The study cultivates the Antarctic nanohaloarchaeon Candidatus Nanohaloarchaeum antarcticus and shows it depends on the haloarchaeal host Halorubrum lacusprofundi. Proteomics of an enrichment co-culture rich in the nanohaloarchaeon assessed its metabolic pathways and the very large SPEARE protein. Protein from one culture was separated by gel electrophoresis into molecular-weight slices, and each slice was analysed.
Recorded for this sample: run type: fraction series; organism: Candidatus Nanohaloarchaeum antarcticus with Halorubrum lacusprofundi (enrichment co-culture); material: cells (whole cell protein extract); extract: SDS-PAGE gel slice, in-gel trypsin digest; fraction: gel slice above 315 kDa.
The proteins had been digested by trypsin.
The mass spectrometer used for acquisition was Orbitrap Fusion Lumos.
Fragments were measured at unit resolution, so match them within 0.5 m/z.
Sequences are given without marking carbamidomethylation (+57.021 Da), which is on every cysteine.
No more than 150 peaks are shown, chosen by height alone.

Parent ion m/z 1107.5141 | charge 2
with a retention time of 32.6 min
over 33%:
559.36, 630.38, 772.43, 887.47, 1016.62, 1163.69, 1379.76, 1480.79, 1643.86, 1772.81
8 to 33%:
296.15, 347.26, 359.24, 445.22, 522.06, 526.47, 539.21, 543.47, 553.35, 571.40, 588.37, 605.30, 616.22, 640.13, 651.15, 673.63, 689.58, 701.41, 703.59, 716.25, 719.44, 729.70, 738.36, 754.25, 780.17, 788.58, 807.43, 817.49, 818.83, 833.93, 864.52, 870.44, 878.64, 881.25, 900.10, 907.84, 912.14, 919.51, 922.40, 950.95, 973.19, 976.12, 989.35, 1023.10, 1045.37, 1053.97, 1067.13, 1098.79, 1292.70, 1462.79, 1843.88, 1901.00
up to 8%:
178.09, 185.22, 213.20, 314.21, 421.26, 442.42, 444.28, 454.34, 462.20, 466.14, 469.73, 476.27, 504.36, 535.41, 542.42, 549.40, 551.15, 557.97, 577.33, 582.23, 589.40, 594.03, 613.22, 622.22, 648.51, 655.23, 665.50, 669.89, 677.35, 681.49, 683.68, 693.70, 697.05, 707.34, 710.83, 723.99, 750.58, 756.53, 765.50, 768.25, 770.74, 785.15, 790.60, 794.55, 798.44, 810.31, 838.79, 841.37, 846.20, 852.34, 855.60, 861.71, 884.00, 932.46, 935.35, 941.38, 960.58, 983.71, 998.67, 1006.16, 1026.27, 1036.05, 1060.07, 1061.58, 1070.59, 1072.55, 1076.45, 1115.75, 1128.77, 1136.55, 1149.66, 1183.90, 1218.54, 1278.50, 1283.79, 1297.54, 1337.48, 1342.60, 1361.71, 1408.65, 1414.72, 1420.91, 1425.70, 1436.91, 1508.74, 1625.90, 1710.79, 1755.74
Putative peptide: LVTGAEYTSEFEDAAAPDATR
Conf.: very high, 99%
Modifications: none; Elemental formula: C95H144N24O37; Monoisotopic mass: 2213.0124 Da; Error: +0.6 ppm; Explained intensity: 53%; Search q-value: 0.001; Residues whose order the peaks leave open: L1-V2, A19-R21
Ions assigned: 347.26 [y3]; 462.20 [y4]; 559.36 [y5]; 630.38 [y6]; 701.41 [y7]; 772.43 [y8]; 887.47 [y9]; 1016.62 [y10]; 1163.69 [y11]; 1292.70 [y12]; 1379.76 [y13]; 1480.79 [y14]; 1643.86 [y15]; 1772.81 [y16]; 1843.88 [y17]; 1901.00 [y18]; 950.95 [y18 2+]; 213.20 [b2]; 314.21 [b3]; 442.42 [b5]; 571.40 [b6]; 922.40 [b9]; 444.28 [y4-H2O]; 445.22 [y4-NH3]; 542.42 [y5-NH3]; 870.44 [y9-NH3]; 998.67 [y10-H2O]; 1361.71 [y13-H2O]; 1462.79 [y14-H2O]; 1625.90 [y15-H2O]; 1755.74 [y16-NH3]; 296.15 [b3-H2O]; 553.35 [b6-H2O]; 716.25 [b7-H2O]; 817.49 [b8-H2O]; 185.22 [a2]; 543.47 [a6]; 807.43 [a8]; 1414.72 [a13]; 1098.79 [p-H2O 2+]